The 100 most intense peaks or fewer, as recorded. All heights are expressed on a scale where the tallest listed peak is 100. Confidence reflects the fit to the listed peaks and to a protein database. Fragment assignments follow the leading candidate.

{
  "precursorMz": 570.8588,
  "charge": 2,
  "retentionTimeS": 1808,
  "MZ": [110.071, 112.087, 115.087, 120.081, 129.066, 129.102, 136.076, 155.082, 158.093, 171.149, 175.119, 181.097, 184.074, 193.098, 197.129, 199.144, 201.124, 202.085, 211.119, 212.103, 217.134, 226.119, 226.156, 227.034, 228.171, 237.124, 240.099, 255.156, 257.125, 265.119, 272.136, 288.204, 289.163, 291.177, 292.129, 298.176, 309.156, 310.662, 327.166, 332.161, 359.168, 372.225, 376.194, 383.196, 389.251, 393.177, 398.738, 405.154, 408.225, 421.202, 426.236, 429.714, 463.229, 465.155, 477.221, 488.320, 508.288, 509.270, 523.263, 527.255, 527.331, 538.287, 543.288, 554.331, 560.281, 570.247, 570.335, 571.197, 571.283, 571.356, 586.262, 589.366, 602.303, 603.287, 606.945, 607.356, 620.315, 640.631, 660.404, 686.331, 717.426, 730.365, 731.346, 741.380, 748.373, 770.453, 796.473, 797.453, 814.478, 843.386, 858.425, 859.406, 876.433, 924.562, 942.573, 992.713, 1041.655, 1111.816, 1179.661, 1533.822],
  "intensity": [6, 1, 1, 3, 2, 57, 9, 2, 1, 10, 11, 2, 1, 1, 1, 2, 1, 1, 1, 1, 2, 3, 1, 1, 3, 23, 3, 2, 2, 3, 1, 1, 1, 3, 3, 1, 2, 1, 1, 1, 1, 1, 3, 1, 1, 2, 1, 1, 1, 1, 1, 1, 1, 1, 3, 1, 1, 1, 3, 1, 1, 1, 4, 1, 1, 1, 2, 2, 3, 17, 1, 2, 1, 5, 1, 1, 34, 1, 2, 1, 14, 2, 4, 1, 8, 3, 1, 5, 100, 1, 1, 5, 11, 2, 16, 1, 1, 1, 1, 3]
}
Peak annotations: 175.119 -> y1 +R | 288.204 -> y2 +L | 389.251 -> y3 +T | 488.320 -> y4 +V | 589.366 -> y5 +T | 660.404 -> y6 +A | 717.426 -> y7 +G | 814.478 -> y8 +P | 942.573 -> y9 +K | 199.144 -> b2 +VV | 158.093 -> y1-NH3 | 372.225 -> y3-NH3 | 796.473 -> y8-H2O | 797.453 -> y8-NH3 | 398.738 -> y8-H2O++ | 924.562 -> y9-H2O | 171.149 -> a2 | 129.066 -> internal-GA | 155.082 -> internal-PG | 201.124 -> internal-TV | 226.119 -> internal-PGA | 226.156 -> internal-KP | 228.171 -> internal-VK | 327.166 -> internal-PGAT | 426.236 -> internal-PGATV | 112.087 -> immonium R-NH3
ID: VVKPGATVTLR
ID confidence: secure
Modified residues: none
Formula: C51H93N15O14
Error: +0.4 ppm
Explained intensity: 41%
Bonds covered: 9 of 10
From protein: Macrophage colony-stimulating factor 1 receptor (CSF1R, P07333)
Position in protein: 31-41
Taxon: Homo sapiens
Neutral mass: 1139.703 Da
Stretches of unproven order: none

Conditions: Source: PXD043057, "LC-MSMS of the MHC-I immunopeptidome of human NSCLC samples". The sample comes from Homo sapiens. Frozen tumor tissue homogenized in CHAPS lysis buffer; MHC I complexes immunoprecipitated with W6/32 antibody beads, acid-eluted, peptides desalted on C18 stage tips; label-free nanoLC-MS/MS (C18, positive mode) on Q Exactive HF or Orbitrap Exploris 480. The sample: material: lung tumor tissue; clinical group: non-small cell lung carcinoma; extract: MHC class I immunoprecipitation (W6/32), eluted peptides. The peptides under study were measured in the absence of a protease digestion step.